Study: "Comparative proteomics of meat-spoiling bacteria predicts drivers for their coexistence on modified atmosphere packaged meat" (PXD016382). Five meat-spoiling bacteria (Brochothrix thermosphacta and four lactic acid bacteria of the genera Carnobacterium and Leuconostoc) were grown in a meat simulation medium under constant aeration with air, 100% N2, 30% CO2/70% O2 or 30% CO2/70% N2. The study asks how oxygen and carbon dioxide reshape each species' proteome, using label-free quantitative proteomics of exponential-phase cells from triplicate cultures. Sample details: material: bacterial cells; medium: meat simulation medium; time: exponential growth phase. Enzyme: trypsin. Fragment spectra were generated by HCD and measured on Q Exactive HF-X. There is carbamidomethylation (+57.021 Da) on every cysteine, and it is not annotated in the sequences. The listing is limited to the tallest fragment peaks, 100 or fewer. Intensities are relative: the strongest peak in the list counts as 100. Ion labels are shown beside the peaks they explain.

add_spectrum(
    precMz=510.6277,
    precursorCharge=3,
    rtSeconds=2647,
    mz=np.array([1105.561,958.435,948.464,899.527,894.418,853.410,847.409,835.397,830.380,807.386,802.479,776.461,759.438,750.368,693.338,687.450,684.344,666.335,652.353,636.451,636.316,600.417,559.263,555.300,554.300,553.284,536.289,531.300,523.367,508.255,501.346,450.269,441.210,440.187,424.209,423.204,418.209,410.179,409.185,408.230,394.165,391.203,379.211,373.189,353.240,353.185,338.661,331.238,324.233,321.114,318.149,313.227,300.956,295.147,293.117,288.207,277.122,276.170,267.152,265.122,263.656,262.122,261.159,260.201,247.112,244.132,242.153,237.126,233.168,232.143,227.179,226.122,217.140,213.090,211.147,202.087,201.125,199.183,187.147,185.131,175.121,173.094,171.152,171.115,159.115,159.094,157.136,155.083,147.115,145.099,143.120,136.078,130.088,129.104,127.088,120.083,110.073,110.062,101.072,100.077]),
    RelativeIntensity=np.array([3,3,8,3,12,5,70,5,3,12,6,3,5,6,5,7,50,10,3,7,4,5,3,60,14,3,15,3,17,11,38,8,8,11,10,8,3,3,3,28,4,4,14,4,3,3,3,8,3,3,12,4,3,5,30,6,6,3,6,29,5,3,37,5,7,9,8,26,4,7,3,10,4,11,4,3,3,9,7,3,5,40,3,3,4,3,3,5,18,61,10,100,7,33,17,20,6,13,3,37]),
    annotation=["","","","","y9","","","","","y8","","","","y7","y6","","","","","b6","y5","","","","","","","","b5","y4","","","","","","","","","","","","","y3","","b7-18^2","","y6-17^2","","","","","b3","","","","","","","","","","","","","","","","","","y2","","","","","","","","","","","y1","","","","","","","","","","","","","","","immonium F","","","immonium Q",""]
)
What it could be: {"KIAPLLSGGGQEFGR": "90%"}
Modified residues: none | Calculated monoisotopic mass: 1528.8362 Da | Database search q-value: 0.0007 | Order not fixed by the main ion series: K1-A3, P4-L5
Likely co-fragmented peptide: ATYEFFNK (2+), giving 147.12 y1, 173.09 b2, 261.16 y2, 408.23 y3, 555.30 y4, 684.34 y5, 847.41 y6, 948.46 y7